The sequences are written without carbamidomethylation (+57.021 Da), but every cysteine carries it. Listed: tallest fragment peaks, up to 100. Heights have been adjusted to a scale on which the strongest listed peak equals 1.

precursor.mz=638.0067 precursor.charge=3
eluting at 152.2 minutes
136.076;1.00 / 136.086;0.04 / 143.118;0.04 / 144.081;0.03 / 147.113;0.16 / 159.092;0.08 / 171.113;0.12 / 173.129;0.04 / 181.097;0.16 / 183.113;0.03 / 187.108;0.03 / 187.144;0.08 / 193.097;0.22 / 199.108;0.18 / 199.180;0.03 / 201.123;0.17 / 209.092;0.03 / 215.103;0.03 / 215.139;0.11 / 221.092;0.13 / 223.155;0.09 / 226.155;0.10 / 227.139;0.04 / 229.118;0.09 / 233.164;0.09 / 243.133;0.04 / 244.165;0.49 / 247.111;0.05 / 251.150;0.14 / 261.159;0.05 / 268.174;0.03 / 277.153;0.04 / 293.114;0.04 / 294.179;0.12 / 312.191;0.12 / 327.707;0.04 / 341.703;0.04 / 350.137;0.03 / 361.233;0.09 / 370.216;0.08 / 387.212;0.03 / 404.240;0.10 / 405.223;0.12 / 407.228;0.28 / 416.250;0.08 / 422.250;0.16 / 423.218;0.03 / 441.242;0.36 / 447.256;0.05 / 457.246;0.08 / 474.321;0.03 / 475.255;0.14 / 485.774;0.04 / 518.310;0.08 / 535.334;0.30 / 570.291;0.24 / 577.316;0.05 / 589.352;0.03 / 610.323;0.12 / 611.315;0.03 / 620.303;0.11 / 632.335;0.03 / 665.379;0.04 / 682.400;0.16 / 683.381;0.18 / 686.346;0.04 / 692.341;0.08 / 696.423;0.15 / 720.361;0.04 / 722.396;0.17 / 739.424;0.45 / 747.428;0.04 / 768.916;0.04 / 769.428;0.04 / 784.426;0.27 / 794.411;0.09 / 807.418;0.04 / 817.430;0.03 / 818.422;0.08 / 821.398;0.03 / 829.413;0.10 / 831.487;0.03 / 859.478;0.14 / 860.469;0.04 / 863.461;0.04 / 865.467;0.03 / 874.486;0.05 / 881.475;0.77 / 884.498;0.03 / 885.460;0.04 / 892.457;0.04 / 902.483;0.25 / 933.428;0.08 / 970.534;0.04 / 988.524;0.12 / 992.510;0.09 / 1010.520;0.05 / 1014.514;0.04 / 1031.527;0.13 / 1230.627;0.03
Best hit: (+43.01)-HLKLFGYEPTIYYPK
Estimated confidence: very likely
Alternative assignments: none
Modified residues: carbamylation on the N-terminus
Elemental formula: C94H134N20O23
Calculated mass: 1910.9931 Da
Mass error: +2.7 ppm
Intensity explained: 71%
Bond coverage: 12 of 14
Protein: NAD(P)H-hydrate epimerase (NAXE, Q8NCW5)
Position in protein: 130-144
Measured neutral mass: 1910.998 Da
Explained peaks: 136.076 Y immonium | 147.113 y1+ | 171.113 internal-PT-CO | 181.097 internal-PT-H2O | 187.144 internal-TI-CO | 193.097 internal-GY-CO | 199.108 internal-PT | 215.139 internal-TI | 221.092 internal-GY | 226.155 y2-H2O+ | 227.139 y2-NH3+ | 233.164 internal-LF-CO | 244.165 y2+ | 261.159 internal-LF | 268.174 b4++ | 277.153 internal-IY | 293.114 internal-YE | 294.179 internal-PTI-H2O | 312.191 internal-PTI | 341.703 b5++ | 370.216 b6++ | 404.240 b3-H2O+ | 405.223 b3-NH3+ | 407.228 y3+ | 422.250 b3+ | 441.242 y7++ | 475.255 internal-PTIY | 518.310 b4-NH3+ | 535.334 b4+ | 570.291 y4+ | 632.335 p-NH3+++ | 665.379 b5-NH3+ | 682.400 b5+ | 683.381 y5+ | 722.396 b6-NH3+ | 739.424 b6+ | 784.426 y6+ | 863.461 y7-H2O+ | 881.475 y7+ | 885.460 b7-NH3+ | 902.483 b7+ | 992.510 y8-H2O+ | 1010.520 y8+ | 1014.514 b8-NH3+ | 1031.527 b8+

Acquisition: The sample was obtained from Homo sapiens. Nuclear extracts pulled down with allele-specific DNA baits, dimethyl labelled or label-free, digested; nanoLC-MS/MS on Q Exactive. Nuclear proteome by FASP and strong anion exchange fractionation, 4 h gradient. Sample conditions: strain: LoVo. Digest: trypsin. Fragmented using HCD.